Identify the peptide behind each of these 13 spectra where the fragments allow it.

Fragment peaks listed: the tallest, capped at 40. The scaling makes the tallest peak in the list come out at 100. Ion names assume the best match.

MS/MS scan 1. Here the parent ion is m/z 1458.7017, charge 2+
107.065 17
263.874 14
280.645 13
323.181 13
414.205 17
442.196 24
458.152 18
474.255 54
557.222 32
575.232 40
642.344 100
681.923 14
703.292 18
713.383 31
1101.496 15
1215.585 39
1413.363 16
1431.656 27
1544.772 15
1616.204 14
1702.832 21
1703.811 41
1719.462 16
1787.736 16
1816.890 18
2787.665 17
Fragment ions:
m/z 474.255: y4
m/z 642.344: y6 +PA
m/z 713.383: y7 +A
m/z 1215.585: y13
m/z 1431.656: y15 +SE
m/z 1702.832: y18 +GTI
m/z 575.232: b6
m/z 703.292: b7 +Q
m/z 1101.496: b11
m/z 458.152: b5-H2O
m/z 557.222: b6-H2O
Best candidate: DSGDTVQVGEIIGTISEGAGE[+14.0157]SSAPAPTEK (confidence 35%)

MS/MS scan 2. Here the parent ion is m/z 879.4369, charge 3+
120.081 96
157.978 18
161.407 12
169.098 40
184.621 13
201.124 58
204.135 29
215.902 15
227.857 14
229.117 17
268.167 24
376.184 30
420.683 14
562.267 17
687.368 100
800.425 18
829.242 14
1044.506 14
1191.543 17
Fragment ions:
m/z 204.135: y2 +GK
m/z 376.184: y4 +GN[+0.9840]
m/z 687.368: y7 +PLT
m/z 1044.506: y10 +DEL
m/z 1191.543: y11 +M[+15.9949]
m/z 229.117: b2 +DL
m/z 201.124: a2
m/z 169.098: internal-PA
m/z 268.167: internal-VPA
m/z 562.267: internal-PAYMV
m/z 120.081: imm F
Best candidate: DLPAYMVPAVFIQM[+15.9949]DELPLTGN[+0.9840]GK (confidence 80%); alternatively DLPAYM[+15.9949]VPAVFIQMDELPLTGN[+0.9840]GK (confidence 10%)
The fragments leave the site open.

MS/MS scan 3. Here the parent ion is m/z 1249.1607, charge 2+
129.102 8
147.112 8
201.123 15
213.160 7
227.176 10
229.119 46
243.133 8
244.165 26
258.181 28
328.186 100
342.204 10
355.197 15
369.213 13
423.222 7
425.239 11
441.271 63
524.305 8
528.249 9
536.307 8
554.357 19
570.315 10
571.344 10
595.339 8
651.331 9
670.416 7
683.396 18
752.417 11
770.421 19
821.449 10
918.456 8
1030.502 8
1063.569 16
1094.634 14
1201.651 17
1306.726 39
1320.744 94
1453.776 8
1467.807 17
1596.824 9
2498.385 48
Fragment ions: no ion series assigned
Best candidate: unknown

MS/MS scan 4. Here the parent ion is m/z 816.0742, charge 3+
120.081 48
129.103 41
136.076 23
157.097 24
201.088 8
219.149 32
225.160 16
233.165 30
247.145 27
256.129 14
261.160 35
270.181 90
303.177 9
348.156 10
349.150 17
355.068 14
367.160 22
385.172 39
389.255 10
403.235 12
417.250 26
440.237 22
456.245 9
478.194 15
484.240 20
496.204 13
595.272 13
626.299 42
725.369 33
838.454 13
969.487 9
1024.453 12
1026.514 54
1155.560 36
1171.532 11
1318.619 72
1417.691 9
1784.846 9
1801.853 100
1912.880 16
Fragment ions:
m/z 303.177: y2 +NR[+14.0157]
m/z 440.237: y3 +H
m/z 626.299: y5 +GE
m/z 725.369: y6 +V
m/z 838.454: y7 +I
m/z 969.487: y8 +M
m/z 1026.514: y9 +G
m/z 1155.560: y10 +E
m/z 1318.619: y11 +Y
m/z 1417.691: y12 +V
m/z 1801.853: y16
m/z 157.097: b2 +GV
m/z 270.181: b3 +I
m/z 417.250: b4 +F
m/z 1912.880: y17-H2O
m/z 129.103: a2
m/z 389.255: a4
m/z 219.149: internal-FV-CO
m/z 233.165: internal-IF-CO
m/z 247.145: internal-FV
m/z 256.129: internal-PGT
m/z 261.160: internal-IF
m/z 385.172: internal-EPGT
m/z 484.240: internal-PGTEV
m/z 120.081: imm F
m/z 136.076: imm Y
Best candidate: GVIFVEPGTEVYEGMIVGEHNR[+14.0157] (confidence 85%)

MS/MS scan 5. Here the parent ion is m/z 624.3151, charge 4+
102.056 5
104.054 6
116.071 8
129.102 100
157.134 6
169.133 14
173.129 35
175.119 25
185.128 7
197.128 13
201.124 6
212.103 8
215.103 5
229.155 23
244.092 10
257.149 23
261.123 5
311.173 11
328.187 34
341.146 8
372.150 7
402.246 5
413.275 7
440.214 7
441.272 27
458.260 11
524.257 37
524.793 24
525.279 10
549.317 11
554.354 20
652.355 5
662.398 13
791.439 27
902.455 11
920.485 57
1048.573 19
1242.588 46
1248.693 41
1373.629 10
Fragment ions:
m/z 175.119: y1 +R
m/z 524.257: y4 +PHD
m/z 652.355: y5 +K
m/z 902.455: y7 +SY
m/z 1242.588: y10 +PNE
m/z 1373.629: y11 +M
m/z 257.149: b2 +IE[+14.0157]
m/z 328.187: b3 +A
m/z 441.272: b4 +L
m/z 554.354: b5 +L
m/z 229.155: a2
m/z 413.275: a4
m/z 311.173: internal-PVN
m/z 341.146: internal-PNE
m/z 372.150: internal-NEQ
m/z 440.214: internal-PVNE
m/z 102.056: imm E
m/z 104.054: imm M
Best candidate: IE[+14.0157]ALLPVNEQMPNESYKPHDR (confidence 90%)

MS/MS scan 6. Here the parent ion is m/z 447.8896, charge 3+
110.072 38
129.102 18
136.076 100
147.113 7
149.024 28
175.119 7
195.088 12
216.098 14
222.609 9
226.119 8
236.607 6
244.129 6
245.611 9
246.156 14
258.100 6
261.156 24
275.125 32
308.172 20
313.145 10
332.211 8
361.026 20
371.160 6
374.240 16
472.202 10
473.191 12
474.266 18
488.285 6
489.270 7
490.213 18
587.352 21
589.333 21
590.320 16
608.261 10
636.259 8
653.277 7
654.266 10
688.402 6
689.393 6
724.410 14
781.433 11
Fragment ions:
m/z 147.113: y1 +K
m/z 261.156: y2 +N
m/z 374.240: y3 +L
m/z 489.270: y4 +N[+0.9840]
m/z 590.320: y5 +T
m/z 275.125: b2 +HH
m/z 195.088: b3++ +N
m/z 490.213: b4 +T
m/z 245.611: b4++
m/z 653.277: b5 +Y
m/z 129.102: y1-H2O
m/z 244.129: y2-NH3
m/z 371.160: b3-H2O
m/z 472.202: b4-H2O
m/z 473.191: b4-NH3
m/z 236.607: b4-H2O++
m/z 636.259: b5-NH3
m/z 216.098: internal-NT
m/z 110.072: imm H
m/z 136.076: imm Y
Best candidate: HHNTYVTN[+0.9840]LNK (confidence 70%)

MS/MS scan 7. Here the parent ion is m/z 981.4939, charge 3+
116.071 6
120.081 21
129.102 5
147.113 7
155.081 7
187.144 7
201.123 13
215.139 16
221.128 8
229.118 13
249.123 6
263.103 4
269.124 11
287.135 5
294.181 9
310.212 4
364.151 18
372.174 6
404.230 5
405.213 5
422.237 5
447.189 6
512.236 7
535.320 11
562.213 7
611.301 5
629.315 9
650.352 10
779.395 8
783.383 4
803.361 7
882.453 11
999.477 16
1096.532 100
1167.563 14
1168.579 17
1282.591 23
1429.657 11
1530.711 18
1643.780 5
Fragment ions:
m/z 147.113: y1 +K
m/z 294.181: y2 +F
m/z 422.237: y3 +Q
m/z 535.320: y4 +L
m/z 650.352: y5 +D
m/z 779.395: y6 +E
m/z 999.477: y8 +GY
m/z 1096.532: y9 +P
m/z 1167.563: y10 +A
m/z 1282.591: y11 +D
m/z 1429.657: y12 +F
m/z 1530.711: y13 +T
m/z 1643.780: y14 +I
m/z 229.118: b2 +VE
m/z 372.174: b3 +E[+14.0157]
m/z 629.315: b6 +GTV
m/z 129.102: y1-H2O
m/z 404.230: y3-H2O
m/z 405.213: y3-NH3
m/z 512.236: b5-H2O
m/z 611.301: b6-H2O
m/z 783.383: b8-H2O
m/z 882.453: b9-H2O
m/z 1168.579: b12-H2O
m/z 201.123: a2
m/z 155.081: internal-PG
m/z 187.144: internal-TI-CO
m/z 215.139: internal-TI
m/z 221.128: internal-TF-CO
m/z 249.123: internal-TF
m/z 263.103: internal-FD
m/z 269.124: internal-GQT-H2O
m/z 287.135: internal-GQT
m/z 364.151: internal-TFD
m/z 447.189: internal-PGYE
m/z 562.213: internal-PGYED
m/z 120.081: imm F
Best candidate: VEE[+14.0157]GTVATVGQTIITFDAPGYEDLQFK (confidence 85%)

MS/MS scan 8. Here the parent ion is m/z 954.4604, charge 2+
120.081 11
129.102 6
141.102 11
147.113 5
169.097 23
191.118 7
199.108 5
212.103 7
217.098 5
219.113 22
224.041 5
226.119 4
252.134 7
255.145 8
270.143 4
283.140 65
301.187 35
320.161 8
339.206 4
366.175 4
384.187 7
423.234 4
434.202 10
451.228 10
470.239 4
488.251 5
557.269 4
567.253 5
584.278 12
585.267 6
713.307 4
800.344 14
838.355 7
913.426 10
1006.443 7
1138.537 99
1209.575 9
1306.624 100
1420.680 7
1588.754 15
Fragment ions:
m/z 147.113: y1 +K
m/z 301.187: y3 +PG
m/z 713.307: y7
m/z 800.344: y8 +S
m/z 913.426: y9 +L
m/z 1138.537: y11 +PQ
m/z 1209.575: y12 +A
m/z 1306.624: y13 +P
m/z 1420.680: y14 +N
m/z 1588.754: y16 +PA
m/z 219.113: b2 +FA
m/z 320.161: b3 +T
m/z 488.251: b5 +PA
m/z 129.102: y1-H2O
m/z 470.239: b5-H2O
m/z 585.267: b6-NH3
m/z 191.118: a2
m/z 141.102: internal-PA-CO
m/z 169.097: internal-PA
m/z 199.108: internal-TP
m/z 212.103: internal-NP
m/z 226.119: internal-PQ
m/z 252.134: internal-ATP-H2O
m/z 270.143: internal-ATP
m/z 283.140: internal-PAN
m/z 339.206: internal-PQL
m/z 384.187: internal-TPAN
m/z 451.228: internal-PANPA
m/z 120.081: imm F
Best candidate: FATPANPAPQLSEN[-17.0265]GEPGK (confidence 70%)

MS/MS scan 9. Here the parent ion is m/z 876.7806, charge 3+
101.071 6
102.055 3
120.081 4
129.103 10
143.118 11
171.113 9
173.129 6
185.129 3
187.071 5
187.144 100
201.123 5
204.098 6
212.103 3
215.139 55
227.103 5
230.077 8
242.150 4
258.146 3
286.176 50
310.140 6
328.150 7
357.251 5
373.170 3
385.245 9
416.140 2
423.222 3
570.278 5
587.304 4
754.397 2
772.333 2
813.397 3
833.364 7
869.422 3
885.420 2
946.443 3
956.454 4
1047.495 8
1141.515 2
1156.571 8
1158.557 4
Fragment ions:
m/z 204.098: y2 +NA
m/z 833.364: y7
m/z 946.443: y8 +L
m/z 1047.495: y9 +T
m/z 215.139: b2 +TI
m/z 286.176: b3 +A
m/z 385.245: b4 +V
m/z 587.304: b6 +SD
m/z 813.397: b8 +PE
m/z 1156.571: b11 +TIE
m/z 187.071: y2-NH3
m/z 416.140: y4-NH3
m/z 187.144: a2
m/z 357.251: a4
m/z 143.118: internal-AV-CO
m/z 171.113: internal-AV
m/z 185.129: internal-IA
m/z 227.103: internal-PE
m/z 230.077: internal-ND
m/z 242.150: internal-IQ
m/z 258.146: internal-AVS
m/z 310.140: internal-PET-H2O
m/z 328.150: internal-PET
m/z 373.170: internal-AVSD
m/z 570.278: internal-PETIE
m/z 101.071: imm Q
m/z 102.055: imm E
Best candidate: TIAVSDPETIELAIQTLKE[+14.0157]ENDNA (confidence 15%); alternatively TIAVSDPETIELAIQTLKEE[+14.0157]NDNA (confidence 15%)
The fragments leave the site open.

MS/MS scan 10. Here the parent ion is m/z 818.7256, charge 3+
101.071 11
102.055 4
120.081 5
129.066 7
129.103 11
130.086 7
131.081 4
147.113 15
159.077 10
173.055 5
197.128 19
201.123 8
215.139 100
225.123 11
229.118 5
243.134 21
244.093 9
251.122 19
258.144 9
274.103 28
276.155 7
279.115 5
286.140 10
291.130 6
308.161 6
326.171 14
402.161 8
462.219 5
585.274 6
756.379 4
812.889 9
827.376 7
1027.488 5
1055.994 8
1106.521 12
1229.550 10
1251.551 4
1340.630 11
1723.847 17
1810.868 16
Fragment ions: no ion series assigned
Best candidate: no confident match

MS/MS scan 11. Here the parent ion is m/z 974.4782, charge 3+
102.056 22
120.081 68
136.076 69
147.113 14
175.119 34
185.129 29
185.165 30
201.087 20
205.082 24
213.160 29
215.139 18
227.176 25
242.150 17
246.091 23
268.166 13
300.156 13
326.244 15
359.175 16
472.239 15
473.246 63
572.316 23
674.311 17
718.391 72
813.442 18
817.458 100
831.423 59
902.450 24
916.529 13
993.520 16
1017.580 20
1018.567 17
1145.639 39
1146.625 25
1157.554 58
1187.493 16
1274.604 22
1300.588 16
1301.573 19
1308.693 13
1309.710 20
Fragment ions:
m/z 175.119: y1 +R
m/z 718.391: y6
m/z 817.458: y7 +V
m/z 916.529: y8 +V
m/z 1017.580: y9 +T
m/z 1145.639: y11 +GA
m/z 1308.693: y12 +Y
m/z 242.150: b2 +LQ
m/z 1187.493: b10
m/z 1300.588: b11 +I
m/z 1274.604: y23-NH3++
m/z 185.129: internal-LA
m/z 201.087: internal-AE
m/z 227.176: internal-LI
m/z 102.056: imm E
m/z 120.081: imm F
m/z 136.076: imm Y
Best candidate: LQDQFN[-17.0265]DDDLILAEYGATVVGMEILR (confidence 30%); alternatively LQDQ[-17.0265]FNDDDLILAEYGATVVGMEILR (confidence 10%)
The fragments leave the site open.

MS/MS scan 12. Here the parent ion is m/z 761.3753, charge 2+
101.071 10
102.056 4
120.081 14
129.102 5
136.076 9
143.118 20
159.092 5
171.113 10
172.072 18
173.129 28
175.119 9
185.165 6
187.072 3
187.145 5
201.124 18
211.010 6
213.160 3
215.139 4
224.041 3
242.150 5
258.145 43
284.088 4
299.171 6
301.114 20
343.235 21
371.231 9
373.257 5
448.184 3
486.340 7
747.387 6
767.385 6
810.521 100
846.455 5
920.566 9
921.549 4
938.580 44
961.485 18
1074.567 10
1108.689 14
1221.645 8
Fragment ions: no ion series assigned
Best candidate: no confident match

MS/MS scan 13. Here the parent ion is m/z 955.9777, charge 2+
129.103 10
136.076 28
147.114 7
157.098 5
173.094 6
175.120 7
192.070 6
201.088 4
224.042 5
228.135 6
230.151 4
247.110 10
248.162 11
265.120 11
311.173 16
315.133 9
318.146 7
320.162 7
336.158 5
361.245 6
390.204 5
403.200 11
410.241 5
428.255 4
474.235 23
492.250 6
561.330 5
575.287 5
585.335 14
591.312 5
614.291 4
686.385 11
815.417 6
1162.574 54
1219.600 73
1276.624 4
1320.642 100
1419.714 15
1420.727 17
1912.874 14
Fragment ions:
m/z 175.120: y1 +R
m/z 585.335: y5
m/z 686.385: y6 +T
m/z 815.417: y7 +E
m/z 1162.574: y10 +PSY
m/z 1219.600: y11 +G
m/z 1320.642: y12 +T
m/z 1419.714: y13 +V
m/z 157.098: b2 +GV
m/z 320.162: b3 +Y
m/z 492.250: b5 +TA
m/z 591.312: b6 +V
m/z 403.200: b4-H2O
m/z 474.235: b5-H2O
m/z 129.103: a2
m/z 173.094: internal-TA
m/z 247.110: internal-YT-H2O
m/z 265.120: internal-YT
m/z 318.146: internal-YTA-H2O
m/z 336.158: internal-YTA
m/z 136.076: imm Y
m/z 1420.727: y13 isotope
Best candidate: GVYTAVTGPSYETPAE[+14.0157]VR (confidence 85%)

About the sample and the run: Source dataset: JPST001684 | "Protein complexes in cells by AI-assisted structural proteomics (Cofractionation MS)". The sample comes from Bacillus subtilis subsp. subtilis str. 168. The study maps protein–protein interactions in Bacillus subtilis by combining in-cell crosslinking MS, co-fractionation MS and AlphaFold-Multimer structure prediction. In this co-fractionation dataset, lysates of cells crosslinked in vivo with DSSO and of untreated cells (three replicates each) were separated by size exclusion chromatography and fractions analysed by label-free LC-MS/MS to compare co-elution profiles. Enzymatic digestion was performed using trypsin. The measurements were made on Q Exactive.